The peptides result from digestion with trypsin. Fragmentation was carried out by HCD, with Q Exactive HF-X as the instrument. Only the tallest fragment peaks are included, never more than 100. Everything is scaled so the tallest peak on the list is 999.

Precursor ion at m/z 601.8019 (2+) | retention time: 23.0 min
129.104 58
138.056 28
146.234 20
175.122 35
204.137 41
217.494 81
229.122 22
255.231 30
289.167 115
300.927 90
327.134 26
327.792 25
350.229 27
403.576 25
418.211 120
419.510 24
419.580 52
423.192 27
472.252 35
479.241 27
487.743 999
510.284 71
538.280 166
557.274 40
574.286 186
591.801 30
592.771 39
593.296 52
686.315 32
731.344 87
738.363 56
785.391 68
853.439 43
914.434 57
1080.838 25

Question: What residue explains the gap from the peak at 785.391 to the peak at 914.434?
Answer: A residue mass of 129.043, that of glutamate (E), matches the observed gap of 129.043.

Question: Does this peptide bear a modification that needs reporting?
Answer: No modifications to list.

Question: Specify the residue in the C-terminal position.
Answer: Arginine [R].

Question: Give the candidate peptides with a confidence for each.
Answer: IDSRPTDENR, very high, 99%

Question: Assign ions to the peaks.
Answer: 175.122 = y1, 229.122 = b2, 289.167 = y2, 418.211 = y3, 487.743 = y8(2+), 731.344 = y6, 785.391 = b7, 914.434 = b8